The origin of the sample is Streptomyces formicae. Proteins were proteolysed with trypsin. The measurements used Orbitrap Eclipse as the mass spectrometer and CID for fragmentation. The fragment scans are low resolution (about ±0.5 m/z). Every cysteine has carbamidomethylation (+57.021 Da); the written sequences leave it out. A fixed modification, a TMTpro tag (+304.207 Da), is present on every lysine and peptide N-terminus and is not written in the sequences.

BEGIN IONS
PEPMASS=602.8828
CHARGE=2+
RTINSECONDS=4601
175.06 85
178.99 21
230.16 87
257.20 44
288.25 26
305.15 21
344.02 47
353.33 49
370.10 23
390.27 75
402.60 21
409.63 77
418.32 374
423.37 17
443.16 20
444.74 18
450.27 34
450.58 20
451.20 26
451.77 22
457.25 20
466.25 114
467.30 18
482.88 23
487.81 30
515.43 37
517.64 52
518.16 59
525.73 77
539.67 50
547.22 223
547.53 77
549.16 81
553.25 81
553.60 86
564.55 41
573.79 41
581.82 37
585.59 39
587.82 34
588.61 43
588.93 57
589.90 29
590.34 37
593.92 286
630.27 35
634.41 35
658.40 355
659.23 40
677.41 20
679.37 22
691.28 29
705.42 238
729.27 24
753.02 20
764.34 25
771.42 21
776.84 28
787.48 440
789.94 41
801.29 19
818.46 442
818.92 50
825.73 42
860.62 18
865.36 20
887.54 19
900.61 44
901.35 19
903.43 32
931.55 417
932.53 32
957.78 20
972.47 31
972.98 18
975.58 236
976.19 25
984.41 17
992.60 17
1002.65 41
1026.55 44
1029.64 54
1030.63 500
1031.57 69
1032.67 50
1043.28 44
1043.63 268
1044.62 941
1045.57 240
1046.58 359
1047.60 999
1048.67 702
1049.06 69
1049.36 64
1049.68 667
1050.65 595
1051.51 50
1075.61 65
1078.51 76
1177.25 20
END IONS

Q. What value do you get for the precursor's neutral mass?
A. First m/z − 1.00728, then × 2: 1203.751 Da.

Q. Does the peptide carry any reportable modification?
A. None to report.

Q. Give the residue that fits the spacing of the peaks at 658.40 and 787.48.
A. Difference 129.08, in line with glutamate (E) (residue mass 129.04).

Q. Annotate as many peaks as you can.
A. 175.06: y1 +R, 658.40: y6, 787.48: y7 +E, 418.32: b1 +L, 547.22: b2 +E, 634.41: b3 +S, 705.42: b4 +A, 818.46: b5 +L, 931.55: b6 +L, 1030.63: b7 +V, 257.20: y2-NH3, 390.27: a1, 677.41: a4, 1002.65: a7, 593.92: p-H2O^2, 659.23: y6 isotope, 932.53: b6 isotope, 1031.57: b7 isotope

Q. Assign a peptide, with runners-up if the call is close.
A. LESALLVR (almost certain, 99%)

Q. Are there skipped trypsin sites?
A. No missed cleavages.